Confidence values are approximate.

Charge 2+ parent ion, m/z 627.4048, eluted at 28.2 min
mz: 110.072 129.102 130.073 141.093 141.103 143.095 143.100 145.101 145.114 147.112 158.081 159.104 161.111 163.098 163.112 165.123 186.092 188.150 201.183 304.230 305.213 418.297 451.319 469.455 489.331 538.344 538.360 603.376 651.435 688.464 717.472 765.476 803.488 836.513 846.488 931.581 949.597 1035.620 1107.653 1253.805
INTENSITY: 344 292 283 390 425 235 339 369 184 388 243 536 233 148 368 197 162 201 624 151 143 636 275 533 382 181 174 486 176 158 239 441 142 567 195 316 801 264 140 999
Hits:
* (itraq8)-LAGSGLK(itraq8) (outside chance)
* (itraq8)-LGAGISK(itraq8) (outside chance)
* (itraq8)-LAGGISK(itraq8) (outside chance)
Observed mass: 1252.795 Da
Labelled peaks, taking the likeliest candidate: 451.319 = y1+; 765.476 = y5+; 836.513 = y6+; 418.297 = b1+; 489.331 = b2+; 803.488 = b6+; 1253.805 = prec+; 305.213 = tag ion

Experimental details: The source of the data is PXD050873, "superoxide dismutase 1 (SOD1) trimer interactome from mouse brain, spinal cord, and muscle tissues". The sample material stems from Mus musculus. Conditions of this sample: genotype: wild type; material: skeletal muscle; extract: bead-bound proteins from SOD1 pull-down. enzyme=trypsin. Recorded on 5800 TOF/TOF.